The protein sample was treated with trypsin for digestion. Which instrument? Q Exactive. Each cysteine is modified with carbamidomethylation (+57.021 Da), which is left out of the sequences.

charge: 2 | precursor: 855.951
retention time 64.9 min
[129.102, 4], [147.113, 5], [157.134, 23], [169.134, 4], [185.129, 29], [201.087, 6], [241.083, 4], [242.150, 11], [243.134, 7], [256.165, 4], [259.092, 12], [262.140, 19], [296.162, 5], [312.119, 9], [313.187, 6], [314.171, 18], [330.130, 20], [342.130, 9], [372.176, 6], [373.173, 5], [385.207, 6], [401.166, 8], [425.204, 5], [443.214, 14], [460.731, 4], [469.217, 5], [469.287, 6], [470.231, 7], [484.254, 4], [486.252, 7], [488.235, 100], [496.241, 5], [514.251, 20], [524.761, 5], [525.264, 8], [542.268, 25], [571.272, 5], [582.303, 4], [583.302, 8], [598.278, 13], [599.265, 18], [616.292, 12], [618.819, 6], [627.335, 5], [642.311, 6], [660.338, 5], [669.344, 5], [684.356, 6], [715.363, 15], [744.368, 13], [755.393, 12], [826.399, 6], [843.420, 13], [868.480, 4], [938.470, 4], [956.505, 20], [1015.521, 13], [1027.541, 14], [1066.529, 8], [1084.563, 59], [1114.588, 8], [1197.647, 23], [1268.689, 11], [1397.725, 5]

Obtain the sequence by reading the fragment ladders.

The precursor sits at m/z 855.951 with charge 2+, so the neutral mass is 1709.887 Da.

We read the y series from the C-terminus, starting from water plus a proton (19.018):
y1 147.113: +128.095 = K
y2 262.140: +115.027 = D
y4 488.235: +226.095 = perhaps E + P (order unknown)
y5 616.292: +128.057 = Q
y6 715.363: +99.071 = V
y7 843.420: +128.057 = Q
y8 956.505: +113.085 = L/I
y9 1027.541: +71.036 = A
y10 1084.563: +57.022 = G
y11 1197.647: +113.084 = L/I
y12 1268.689: +71.042 = A
y13 1397.725: +129.036 = E
Last y -> MH+ (whole peptide): 313.17 = a gap, not read here

From a start of one proton (1.007), the b ions read from the N-terminal end:
b2 185.129: +184.122 = perhaps A + L/I (order unknown)
b3 314.171: +129.042 = E
b4 443.214: +129.043 = E
b5 514.251: +71.037 = A
b6 627.335: +113.084 = L/I
b7 684.356: +57.021 = G
b8 755.393: +71.037 = A
b9 868.480: +113.087 = L/I

Partial sequence: [184.122 Da]EEALGALQVQ[226.095 Da]DK. L stands for leucine or isoleucine, which have the same mass.

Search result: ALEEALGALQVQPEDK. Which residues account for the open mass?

184.122 = AL (calculated 184.121)
226.095 = PE (calculated 226.095)
Whole peptide: calculated 1709.884 Da, measured 1709.887.

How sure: secure
Ions assigned: 129.102 (y1-H2O); 147.113 (y1); 157.134 (a2); 185.129 (b2); 201.087 (internal-EA); 241.083 (internal-EE-H2O); 242.150 (internal-LQ); 243.134 (internal-LE); 259.092 (internal-EE); 262.140 (y2); 296.162 (b3-H2O); 312.119 (internal-EEA-H2O); 313.187 (internal-ALQ); 314.171 (b3); 330.130 (internal-EEA); 342.130 (internal-PED); 372.176 (internal-LEE); 373.173 (y3-H2O); 425.204 (b4-H2O); 443.214 (b4); 486.252 (a5); 488.235 (y4); 496.241 (b5-H2O); 514.251 (b5); 598.278 (y5-H2O); 599.265 (y5-NH3); 616.292 (y5); 627.335 (b6); 684.356 (b7); 715.363 (y6); 755.393 (b8); 826.399 (y7-NH3); 843.420 (y7); 868.480 (b9); 956.505 (y8); 1027.541 (y9); 1084.563 (y10); 1197.647 (y11); 1268.689 (y12); 1397.725 (y13)
Probable co-eluting peptide: RAEGQPPTTQVATLVGTLPYHEAK/3 at m/z 855.46, with 484.254 (y4); 542.268 (b5); 744.368 (y6); 938.470 (b9); 1015.521 (y9); 1066.529 (b10); 1114.588 (y10)